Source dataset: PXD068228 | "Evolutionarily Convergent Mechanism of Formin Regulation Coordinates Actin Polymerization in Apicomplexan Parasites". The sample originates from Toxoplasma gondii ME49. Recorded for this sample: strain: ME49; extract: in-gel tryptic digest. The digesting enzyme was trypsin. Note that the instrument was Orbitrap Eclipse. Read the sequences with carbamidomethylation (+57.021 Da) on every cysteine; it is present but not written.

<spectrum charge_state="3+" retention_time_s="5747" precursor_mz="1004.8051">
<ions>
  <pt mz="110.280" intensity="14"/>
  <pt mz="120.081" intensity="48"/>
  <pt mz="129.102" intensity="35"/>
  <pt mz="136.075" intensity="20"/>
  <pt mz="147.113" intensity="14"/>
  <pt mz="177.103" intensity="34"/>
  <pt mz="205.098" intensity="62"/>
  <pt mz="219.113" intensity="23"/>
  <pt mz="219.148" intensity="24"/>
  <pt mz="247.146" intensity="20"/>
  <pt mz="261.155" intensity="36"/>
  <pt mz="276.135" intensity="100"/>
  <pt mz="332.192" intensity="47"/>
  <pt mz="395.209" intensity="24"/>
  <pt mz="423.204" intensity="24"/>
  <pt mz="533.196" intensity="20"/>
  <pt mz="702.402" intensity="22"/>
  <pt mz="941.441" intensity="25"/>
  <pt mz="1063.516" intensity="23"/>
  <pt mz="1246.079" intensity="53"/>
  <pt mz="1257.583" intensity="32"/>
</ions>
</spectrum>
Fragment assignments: 276.14 b3, 205.10 b2, 1246.08 y23++, 120.08 immonium F, 332.19 y3, 261.16 y2, 129.10 y1-H2O, 177.10 a2, 1257.58 y11, 941.44 y18-NH3++, 395.21 a4, 423.20 b4, 219.15 internal FV-CO, 219.11 internal FA, 1063.52 y20++, 247.15 internal FV, 136.08 immonium Y, 147.11 y1
Match: GFAFVSYDNIQSAANAVNHMNGCLVANK
ID confidence: 0.90
Mods: only the fixed ones
Elemental formula: C130H198N38O41S2
Monoisotopic mass: 3011.4018 Da
Precursor mass error: -2.8 ppm
Share of listed intensity explained: 92%
Bond coverage: 9 of 27
Source protein: RNA recognition motif-containing protein (TGME49_268200, A0A125YJ75)
Location: 450-477
Organism: Toxoplasma gondii
Precursor neutral mass: 3011.393 Da
Stretches of unproven order: G1-F2, S6-D8, N9-V17, N18-V25